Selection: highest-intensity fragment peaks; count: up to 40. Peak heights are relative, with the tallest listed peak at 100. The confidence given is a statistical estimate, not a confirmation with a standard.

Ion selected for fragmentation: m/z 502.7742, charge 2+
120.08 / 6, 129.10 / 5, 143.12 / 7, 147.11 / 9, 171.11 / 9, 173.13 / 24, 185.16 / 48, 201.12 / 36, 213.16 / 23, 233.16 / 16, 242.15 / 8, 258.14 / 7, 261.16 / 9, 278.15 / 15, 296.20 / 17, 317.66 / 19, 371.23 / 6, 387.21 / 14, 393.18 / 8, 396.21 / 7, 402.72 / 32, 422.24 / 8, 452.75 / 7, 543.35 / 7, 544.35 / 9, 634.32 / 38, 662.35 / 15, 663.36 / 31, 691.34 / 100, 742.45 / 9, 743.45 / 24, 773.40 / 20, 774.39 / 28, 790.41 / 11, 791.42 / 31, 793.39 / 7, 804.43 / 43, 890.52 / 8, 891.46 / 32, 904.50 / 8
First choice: LSIGPDFQK
Confidence: 99%
Also possible: none close
Modifications: none
Calculated mass: 1003.5338 Da
Precursor error: +0.0 ppm
Matched intensity: 52%
Bonds covered: 6 of 8
Order not fixed by the main ion series: P5-D6, F7-Q8
Assigned peaks:
* 120.08 = Imm-F
* 129.10 = y1-H2O
* 143.12 = internal IG-CO
* 147.11 = y1
* 171.11 = internal IG
* 173.13 = a2
* 201.12 = b2
* 258.14 = y2-NH3
* 296.20 = b3-H2O
* 317.66 = y5(2+)
* 371.23 = b4
* 402.72 = y7(2+)
* 422.24 = y3
* 634.32 = y5
* 691.34 = y6
* 804.43 = y7
* 891.46 = y8

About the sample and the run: Recorded for this sample: run type: standard. Peptides were fragmented with HCD. Material: synthetic peptides.